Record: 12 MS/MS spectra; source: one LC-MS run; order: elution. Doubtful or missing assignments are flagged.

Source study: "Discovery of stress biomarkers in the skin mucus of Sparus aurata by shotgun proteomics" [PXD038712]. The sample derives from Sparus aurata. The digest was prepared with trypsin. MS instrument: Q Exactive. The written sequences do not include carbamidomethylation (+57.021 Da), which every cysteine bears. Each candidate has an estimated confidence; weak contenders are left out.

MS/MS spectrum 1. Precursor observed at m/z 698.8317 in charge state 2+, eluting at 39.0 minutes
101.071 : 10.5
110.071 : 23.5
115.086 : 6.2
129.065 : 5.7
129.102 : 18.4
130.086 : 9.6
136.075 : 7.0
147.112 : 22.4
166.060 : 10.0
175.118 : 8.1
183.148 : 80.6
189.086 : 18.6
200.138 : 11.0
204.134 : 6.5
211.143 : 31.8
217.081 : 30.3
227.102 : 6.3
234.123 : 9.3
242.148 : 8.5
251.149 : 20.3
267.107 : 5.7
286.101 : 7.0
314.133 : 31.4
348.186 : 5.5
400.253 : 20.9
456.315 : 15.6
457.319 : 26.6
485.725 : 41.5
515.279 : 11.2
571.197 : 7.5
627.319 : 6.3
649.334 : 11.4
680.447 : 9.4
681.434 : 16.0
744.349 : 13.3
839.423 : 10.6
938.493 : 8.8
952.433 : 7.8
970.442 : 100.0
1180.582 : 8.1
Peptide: SEPIPENN(deam)DGPVK
How sure: low, 60%
Other contenders: SEPIPEN(deam)NDGPVK [low, 40%]
Peak identities under the best match: {"129.102": "y1-H2O", "130.086": "y1-NH3", "147.112": "y1", "183.148": "int PI-CO", "189.086": "a2", "211.143": "int PI", "217.081": "b2", "227.102": "int EP", "314.133": "b3", "400.253": "y4", "485.725": "y9++", "515.279": "y5", "571.197": "int PENN(deam)D", "744.349": "y7", "952.433": "y9-H2O", "970.442": "y9", "1180.582": "y11"}

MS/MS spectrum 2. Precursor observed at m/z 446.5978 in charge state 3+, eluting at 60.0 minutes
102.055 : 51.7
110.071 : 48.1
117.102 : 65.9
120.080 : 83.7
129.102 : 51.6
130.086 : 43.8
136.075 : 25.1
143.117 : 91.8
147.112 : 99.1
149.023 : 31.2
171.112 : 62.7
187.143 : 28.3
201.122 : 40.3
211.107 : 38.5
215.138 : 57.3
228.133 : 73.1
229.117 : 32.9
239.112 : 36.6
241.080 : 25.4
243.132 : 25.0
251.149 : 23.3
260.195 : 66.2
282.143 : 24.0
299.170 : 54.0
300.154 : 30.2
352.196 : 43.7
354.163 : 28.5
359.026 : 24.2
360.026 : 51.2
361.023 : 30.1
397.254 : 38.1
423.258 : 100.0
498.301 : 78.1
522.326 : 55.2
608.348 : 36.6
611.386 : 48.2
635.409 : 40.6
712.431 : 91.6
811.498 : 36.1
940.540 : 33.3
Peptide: VQAVEVTITHLK
How sure: high, 99%
Peak identities: {"102.055": "imm. E", "110.071": "imm. H", "129.102": "y1-H2O", "130.086": "y1-NH3", "143.117": "int AV-CO", "147.112": "y1", "171.112": "int AV", "187.143": "int TI-CO", "201.122": "int VT", "211.107": "b2-NH3", "215.138": "int TI", "228.133": "b2", "229.117": "int VE", "239.112": "int TH", "251.149": "int HL", "260.195": "y2", "282.143": "b3-NH3", "299.170": "b3", "300.154": "int AVE", "352.196": "int ITH", "397.254": "y3", "498.301": "y4", "611.386": "y5", "712.431": "y6", "811.498": "y7", "940.540": "y8"}

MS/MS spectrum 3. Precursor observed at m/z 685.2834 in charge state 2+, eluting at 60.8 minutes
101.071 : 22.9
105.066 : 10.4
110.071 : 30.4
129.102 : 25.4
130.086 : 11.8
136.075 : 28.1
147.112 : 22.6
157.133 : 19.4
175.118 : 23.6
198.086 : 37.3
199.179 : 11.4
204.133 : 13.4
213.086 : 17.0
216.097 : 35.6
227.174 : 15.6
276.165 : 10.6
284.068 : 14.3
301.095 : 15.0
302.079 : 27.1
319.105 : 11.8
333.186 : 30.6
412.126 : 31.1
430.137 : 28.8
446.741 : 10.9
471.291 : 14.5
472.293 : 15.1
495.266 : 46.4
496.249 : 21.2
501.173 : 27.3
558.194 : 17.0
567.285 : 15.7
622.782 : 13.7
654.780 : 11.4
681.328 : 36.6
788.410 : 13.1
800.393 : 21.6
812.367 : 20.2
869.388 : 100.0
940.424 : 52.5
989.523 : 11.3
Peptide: CASQ(-nh3)AGMNAYGTR
How sure: medium, 75%
Peak identities: {"136.075": "imm. Y", "175.118": "y1", "276.165": "y2", "301.095": "b3-H2O", "319.105": "b3", "333.186": "y3", "412.126": "b4-H2O", "430.137": "b4", "496.249": "y4", "501.173": "b5", "558.194": "b6", "567.285": "y5", "681.328": "y6", "812.367": "y7", "869.388": "y8", "940.424": "y9"}

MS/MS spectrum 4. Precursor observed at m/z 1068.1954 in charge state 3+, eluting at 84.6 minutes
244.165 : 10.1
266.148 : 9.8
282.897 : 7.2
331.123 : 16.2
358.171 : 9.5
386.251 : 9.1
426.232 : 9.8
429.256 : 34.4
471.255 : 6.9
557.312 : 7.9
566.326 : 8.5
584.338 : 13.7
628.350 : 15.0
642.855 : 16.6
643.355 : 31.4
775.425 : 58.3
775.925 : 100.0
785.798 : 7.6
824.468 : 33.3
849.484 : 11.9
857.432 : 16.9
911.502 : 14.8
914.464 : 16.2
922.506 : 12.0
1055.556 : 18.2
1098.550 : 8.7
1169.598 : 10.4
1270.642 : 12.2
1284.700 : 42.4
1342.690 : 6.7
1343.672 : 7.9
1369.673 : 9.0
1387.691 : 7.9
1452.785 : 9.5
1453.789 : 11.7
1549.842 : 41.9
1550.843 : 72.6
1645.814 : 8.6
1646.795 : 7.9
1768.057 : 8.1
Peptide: SQDVSVAARPSPSSYLSEATNGSSPVAQPR(cit)R
How sure: very low, 30%
Other contenders: SQDVSVAARPSPSSYLSEATNGSSPVAQPRR(cit) [very low, 10%]
Peak identities under the best match: {"331.123": "b3", "429.256": "y3", "557.312": "y4", "628.350": "y5", "824.468": "y7", "911.502": "y8", "914.464": "b9", "1055.556": "y10", "1098.550": "b11", "1169.598": "y11", "1270.642": "y12", "1343.672": "y26++", "1369.673": "b14", "1645.814": "b16"}

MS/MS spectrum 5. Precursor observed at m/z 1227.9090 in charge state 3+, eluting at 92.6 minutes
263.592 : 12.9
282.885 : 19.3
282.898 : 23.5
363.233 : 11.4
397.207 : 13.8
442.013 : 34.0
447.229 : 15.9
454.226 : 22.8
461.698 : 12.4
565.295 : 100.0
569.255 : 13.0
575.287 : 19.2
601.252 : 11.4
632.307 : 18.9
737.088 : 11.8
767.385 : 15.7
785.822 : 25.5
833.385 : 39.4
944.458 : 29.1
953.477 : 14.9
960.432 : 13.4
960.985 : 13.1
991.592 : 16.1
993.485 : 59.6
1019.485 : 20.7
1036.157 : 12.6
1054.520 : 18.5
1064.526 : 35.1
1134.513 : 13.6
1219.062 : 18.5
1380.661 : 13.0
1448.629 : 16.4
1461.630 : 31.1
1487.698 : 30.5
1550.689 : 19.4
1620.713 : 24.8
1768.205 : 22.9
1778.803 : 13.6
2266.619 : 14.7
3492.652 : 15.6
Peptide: GSSTPDNLSNAQSGSNLSLASAATNEADSVNSGGAGSQR via the M+2 peak
How sure: low, 45%
Other contenders: GSSTPDNLSN(deam)AQSGSNLSLASAATNEADSVNSGGAGSQR via the M+1 peak [very low, 5%]
Peak identities under the best match: {"447.229": "y4", "575.287": "y6", "632.307": "y7", "833.385": "y9", "1019.485": "y11", "1134.513": "y12", "1448.629": "y15", "1620.713": "y17", "1778.803": "y19"}

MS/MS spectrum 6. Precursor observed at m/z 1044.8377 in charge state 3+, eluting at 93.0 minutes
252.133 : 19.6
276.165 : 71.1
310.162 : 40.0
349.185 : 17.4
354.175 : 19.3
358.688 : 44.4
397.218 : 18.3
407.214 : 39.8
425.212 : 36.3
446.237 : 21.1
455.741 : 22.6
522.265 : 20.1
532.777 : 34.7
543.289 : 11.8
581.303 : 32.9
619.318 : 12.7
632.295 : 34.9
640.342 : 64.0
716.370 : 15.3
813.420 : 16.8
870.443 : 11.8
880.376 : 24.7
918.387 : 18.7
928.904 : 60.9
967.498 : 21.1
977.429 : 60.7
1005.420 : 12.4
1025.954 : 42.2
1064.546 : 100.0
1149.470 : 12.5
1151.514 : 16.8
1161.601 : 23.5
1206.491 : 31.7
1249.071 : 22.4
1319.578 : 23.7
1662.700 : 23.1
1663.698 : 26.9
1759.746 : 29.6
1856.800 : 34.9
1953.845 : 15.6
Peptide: unassigned

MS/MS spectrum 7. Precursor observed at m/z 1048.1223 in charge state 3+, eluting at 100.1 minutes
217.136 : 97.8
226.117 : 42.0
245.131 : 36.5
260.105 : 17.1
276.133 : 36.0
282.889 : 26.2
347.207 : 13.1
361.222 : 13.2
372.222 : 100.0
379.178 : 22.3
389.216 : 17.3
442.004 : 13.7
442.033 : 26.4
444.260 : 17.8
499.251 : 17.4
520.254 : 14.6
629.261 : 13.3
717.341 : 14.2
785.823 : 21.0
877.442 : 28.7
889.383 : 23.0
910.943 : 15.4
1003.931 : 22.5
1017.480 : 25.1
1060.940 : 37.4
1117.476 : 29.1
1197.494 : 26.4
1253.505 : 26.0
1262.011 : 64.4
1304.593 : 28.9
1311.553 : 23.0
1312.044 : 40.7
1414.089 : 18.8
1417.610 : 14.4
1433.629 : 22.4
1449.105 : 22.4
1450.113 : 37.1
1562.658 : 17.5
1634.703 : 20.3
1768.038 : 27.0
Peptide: LMAGFVECLDNEEAEEGTEKGDESEPQK via the M+1 peak
How sure: fairly high, 90%
Peak identities: {"217.136": "a2", "226.117": "int PQ", "245.131": "b2", "260.105": "int MAG", "276.133": "int AGF", "372.222": "y3", "520.254": "b5", "717.341": "y6", "889.383": "y8", "1017.480": "y9", "1060.940": "y19++", "1117.476": "y20++", "1197.494": "y21++", "1253.505": "y22-NH3++", "1262.011": "y22++", "1304.593": "y12", "1311.553": "y23++", "1312.044": "b24-H2O++", "1433.629": "y13", "1449.105": "y26++", "1562.658": "y14"}

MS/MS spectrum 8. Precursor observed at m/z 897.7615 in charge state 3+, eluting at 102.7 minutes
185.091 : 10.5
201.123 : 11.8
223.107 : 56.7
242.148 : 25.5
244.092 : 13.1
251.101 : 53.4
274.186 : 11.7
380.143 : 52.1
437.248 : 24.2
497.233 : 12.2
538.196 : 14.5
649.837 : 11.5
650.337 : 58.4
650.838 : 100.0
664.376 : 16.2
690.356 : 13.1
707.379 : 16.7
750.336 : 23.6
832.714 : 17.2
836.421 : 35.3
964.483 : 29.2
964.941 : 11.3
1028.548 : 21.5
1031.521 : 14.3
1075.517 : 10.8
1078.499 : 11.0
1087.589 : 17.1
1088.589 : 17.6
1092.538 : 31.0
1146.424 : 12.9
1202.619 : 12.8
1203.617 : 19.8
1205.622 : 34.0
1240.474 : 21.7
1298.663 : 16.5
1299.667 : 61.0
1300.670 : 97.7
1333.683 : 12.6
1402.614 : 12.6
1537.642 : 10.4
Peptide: TGSDNADN(deam)GGNAAVLQLQQGDQVYVR
How sure: medium, 65%
Other contenders: TGSDN(deam)ADNGGNAAVLQLQQGDQVYVR [very low, 10%]; TGSDNADNGGN(deam)AAVLQLQQGDQVYVR [very low, 10%]
Peak identities under the best match: {"242.148": "int AAV", "274.186": "y2", "437.248": "y3", "664.376": "y5", "836.421": "y7", "964.483": "y8", "1075.517": "y9-NH3", "1092.538": "y9", "1146.424": "b13", "1205.622": "y10", "1333.683": "y11"}

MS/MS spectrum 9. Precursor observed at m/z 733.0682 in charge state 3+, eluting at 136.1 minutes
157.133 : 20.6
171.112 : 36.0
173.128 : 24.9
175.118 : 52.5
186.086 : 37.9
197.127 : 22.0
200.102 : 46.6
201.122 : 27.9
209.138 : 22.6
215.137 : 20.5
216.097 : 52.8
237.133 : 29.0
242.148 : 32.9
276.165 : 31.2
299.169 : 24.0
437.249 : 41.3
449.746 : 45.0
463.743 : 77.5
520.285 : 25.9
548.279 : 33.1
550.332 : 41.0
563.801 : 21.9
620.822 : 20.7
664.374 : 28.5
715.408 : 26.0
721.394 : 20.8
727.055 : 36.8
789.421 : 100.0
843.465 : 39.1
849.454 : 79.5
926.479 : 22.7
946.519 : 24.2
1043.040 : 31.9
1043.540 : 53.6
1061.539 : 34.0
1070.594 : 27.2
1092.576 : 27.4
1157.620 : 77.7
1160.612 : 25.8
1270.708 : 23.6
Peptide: RYLDALGHLSNLQQEGLIR via the M+1 peak
How sure: high, 99%
Peak identities: {"175.118": "y1", "242.148": "int ALG", "463.743": "b8++", "520.285": "b9++", "548.279": "b4", "563.801": "b10++", "620.822": "b11++", "715.408": "y6", "727.055": "p-NH3+++", "789.421": "b7", "843.465": "y7", "926.479": "b8", "1070.594": "y9", "1157.620": "y10", "1270.708": "y11"}

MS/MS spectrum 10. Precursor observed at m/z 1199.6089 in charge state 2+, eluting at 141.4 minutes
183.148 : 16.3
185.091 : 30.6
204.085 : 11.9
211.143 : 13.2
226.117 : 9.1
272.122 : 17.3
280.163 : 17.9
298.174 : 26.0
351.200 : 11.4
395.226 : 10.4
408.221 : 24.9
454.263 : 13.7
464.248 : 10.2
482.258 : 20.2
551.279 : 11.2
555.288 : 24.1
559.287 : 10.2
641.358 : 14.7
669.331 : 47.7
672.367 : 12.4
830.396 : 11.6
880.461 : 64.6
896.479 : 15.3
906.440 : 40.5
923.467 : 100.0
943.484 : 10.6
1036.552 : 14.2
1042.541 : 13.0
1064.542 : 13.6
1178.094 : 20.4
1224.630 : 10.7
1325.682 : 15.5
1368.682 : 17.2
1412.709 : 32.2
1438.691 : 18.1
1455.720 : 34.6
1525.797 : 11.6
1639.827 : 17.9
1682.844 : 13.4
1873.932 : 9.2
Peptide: SPSPLSFNLSGSSTLPR(cit)NFGGFK
How sure: fairly high, 85%
Peak identities: {"183.148": "int PL-CO", "185.091": "b2", "211.143": "int PL", "272.122": "b3", "280.163": "int SPL-H2O", "298.174": "int SPL", "351.200": "y3", "395.226": "int PSPL", "408.221": "y4", "454.263": "a5", "464.248": "b5-H2O", "482.258": "b5", "551.279": "b6-H2O", "555.288": "y5", "559.287": "int PLSFN", "669.331": "y6", "672.367": "int PLSFNL", "830.396": "b8", "906.440": "y8-NH3", "923.467": "y8", "943.484": "b9", "1036.552": "y9", "1224.630": "y11", "1368.682": "y13", "1438.691": "y14-NH3", "1455.720": "y14", "1682.844": "y16"}

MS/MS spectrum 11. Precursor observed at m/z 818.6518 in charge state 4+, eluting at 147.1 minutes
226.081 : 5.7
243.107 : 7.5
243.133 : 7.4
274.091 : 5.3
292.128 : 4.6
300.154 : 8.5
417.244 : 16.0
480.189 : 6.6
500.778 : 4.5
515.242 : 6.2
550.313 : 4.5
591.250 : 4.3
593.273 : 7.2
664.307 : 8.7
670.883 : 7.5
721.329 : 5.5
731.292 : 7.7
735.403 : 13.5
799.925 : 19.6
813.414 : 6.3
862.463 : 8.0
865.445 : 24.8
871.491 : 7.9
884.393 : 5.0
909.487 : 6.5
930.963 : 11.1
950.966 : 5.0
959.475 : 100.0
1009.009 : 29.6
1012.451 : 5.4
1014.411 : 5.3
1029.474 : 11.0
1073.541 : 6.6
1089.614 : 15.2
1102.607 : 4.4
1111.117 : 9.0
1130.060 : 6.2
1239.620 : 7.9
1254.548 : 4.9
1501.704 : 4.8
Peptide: YGMQLAGYQNQVGMMEEQLVQLRADLER via the M+1 peak
How sure: high, 99%
Peak identities: {"243.107": "int QN", "243.133": "int LE", "292.128": "int YQ", "300.154": "int ADL", "417.244": "y3", "480.189": "b4", "500.778": "y8++", "515.242": "y4-NH3", "550.313": "y9++", "593.273": "b5", "664.307": "b6", "670.883": "y11++", "721.329": "b7", "735.403": "y12++", "799.925": "y13++", "865.445": "y14++", "884.393": "b8", "930.963": "y15++", "950.966": "y16-NH3++", "959.475": "y16++", "1009.009": "y17++", "1012.451": "b9", "1130.060": "y19++", "1254.548": "b11"}

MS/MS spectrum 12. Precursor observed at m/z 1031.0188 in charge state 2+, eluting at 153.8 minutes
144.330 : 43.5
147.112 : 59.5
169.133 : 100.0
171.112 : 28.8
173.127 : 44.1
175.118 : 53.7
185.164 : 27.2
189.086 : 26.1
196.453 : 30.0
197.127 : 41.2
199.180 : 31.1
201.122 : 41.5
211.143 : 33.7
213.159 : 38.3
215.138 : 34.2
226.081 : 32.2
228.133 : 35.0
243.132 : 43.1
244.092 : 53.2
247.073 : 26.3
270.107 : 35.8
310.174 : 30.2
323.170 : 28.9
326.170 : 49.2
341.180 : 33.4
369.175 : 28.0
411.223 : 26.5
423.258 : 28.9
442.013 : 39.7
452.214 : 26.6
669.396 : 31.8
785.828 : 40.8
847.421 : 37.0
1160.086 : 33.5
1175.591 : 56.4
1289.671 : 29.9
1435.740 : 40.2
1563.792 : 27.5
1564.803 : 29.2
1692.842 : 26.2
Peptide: N(deam)GPVEGAFIVYEDFVLYK
How sure: fairly high, 90%
Peak identities: {"147.112": "y1", "270.107": "b3", "310.174": "y2", "326.170": "int PVE", "341.180": "a4", "369.175": "b4", "423.258": "y3", "669.396": "y5", "1175.591": "y9", "1435.740": "y11", "1563.792": "y13", "1564.803": "y13 13C", "1692.842": "y14"}